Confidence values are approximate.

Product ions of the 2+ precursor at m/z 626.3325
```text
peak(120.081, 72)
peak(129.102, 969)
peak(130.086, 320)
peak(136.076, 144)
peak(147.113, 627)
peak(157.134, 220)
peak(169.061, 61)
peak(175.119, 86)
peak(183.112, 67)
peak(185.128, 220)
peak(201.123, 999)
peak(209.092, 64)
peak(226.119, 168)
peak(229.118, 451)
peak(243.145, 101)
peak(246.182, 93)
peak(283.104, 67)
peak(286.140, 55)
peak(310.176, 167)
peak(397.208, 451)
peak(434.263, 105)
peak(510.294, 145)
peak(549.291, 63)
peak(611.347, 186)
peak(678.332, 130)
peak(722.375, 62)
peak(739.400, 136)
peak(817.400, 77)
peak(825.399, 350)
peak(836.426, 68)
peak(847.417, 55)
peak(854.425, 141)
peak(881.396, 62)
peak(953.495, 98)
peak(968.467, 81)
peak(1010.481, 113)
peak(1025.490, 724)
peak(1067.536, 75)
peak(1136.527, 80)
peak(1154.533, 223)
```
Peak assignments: imm. F at 120.081, y1-H2O at 129.102, y1-NH3 at 130.086, y1 at 147.113, a2 at 157.134, b2 at 185.128, y2 at 246.182, y4 at 434.263, y5 at 549.291, y6 at 678.332, y7 at 825.399, y8 at 953.495, y9 at 1067.536
Candidates, best first:
#1 LANKFEDSTVK, probability 0.99
Mods: none
Formula: C55H90N14O19
Calculated monoisotopic mass: 1250.6507 Da
Intensity explained: 40%
Bond coverage: 8 of 10
Measured neutral mass: 1250.650 Da
Probably co-isolated: VEGNDQTISYK (2+, m/z 627.30): b2 at 229.118, b3 at 286.140, y2 at 310.176, y3 at 397.208, y4 at 510.294, y6 at 739.400, y7 at 854.425, y8 at 968.467, y9 at 1025.490, y10 at 1154.533

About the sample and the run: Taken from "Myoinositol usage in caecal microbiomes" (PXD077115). Organism: Gallus gallus. The study asks how gut bacteria of laying hens use myo-inositol, using anaerobic enrichment cultures from ileal and caecal digesta of three hens grown in minimal medium without myo-inositol, with unlabelled myo-inositol or with 13C-labelled myo-inositol. Cultures were sampled over a 36 h time course for metaproteomics with protein stable-isotope probing and 13C-NMR metabolomics. Recorded for this sample: material: enrichment culture cell pellet from caecal digesta; treatment: 13C-labelled myo-inositol, 1 mM; dose: 1 mM; time: 8 hour incubation; medium: anaerobic minimal medium, 39 °C. Protease: trypsin. Setup: Q Exactive HF, HCD.